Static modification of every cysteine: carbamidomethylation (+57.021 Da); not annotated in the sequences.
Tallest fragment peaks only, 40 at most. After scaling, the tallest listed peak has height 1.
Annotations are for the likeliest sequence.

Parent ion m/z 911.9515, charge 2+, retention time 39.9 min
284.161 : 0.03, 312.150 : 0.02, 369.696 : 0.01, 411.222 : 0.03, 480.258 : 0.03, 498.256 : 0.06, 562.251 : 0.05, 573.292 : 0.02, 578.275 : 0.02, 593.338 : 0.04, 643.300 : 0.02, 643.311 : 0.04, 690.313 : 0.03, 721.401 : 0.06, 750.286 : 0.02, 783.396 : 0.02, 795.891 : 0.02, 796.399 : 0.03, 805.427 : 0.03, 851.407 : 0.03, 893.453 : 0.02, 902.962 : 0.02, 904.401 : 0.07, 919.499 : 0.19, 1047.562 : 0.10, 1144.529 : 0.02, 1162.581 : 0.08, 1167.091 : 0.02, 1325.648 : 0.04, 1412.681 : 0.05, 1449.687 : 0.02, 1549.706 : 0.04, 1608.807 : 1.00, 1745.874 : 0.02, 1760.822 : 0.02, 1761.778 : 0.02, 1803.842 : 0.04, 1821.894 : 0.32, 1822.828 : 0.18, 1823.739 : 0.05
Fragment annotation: y15 (1608.807) | y9 (919.499) | y10 (1047.562) | y11 (1162.581) | b8 (904.401) | b5 (498.256) | y7 (721.401) | internal-PVSYD (562.251) | y13 (1412.681) | b6-H2O (643.311) | y12 (1325.648) | y5 (593.338) | y15-NH3(2+) (796.399) | y4 (480.258) | y8-NH3 (805.427) | a3 (284.161) | internal-PVSYDQ (690.313) | b4 (411.222) | y15-H2O(2+) (795.891) | b3 (312.150) | y11-NH3(2+) (573.292) | p-H2O(2+) (902.962)
Putative peptide: DVPVSYDQPTGALYAAR
Estimated probability: 99%
Chemical formula: C81H123N21O27
Theoretical neutral mass: 1821.8897 Da
Precursor mass error: -0.7 ppm
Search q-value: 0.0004
Cleavage: one end was not made by the enzyme
Order taken from the database: D1-V2, P9-T10, G11-A12, Y14-R17

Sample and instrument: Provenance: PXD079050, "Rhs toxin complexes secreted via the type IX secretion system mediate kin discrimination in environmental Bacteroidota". organism=Chryseobacterium nematophagum. Recorded for this sample: material: culture supernatant (secreted proteins); genotype: wild type; time: overnight culture; extract: TCA precipitation. Enzyme used for proteolysis: trypsin. MS instrument: timsTOF HT.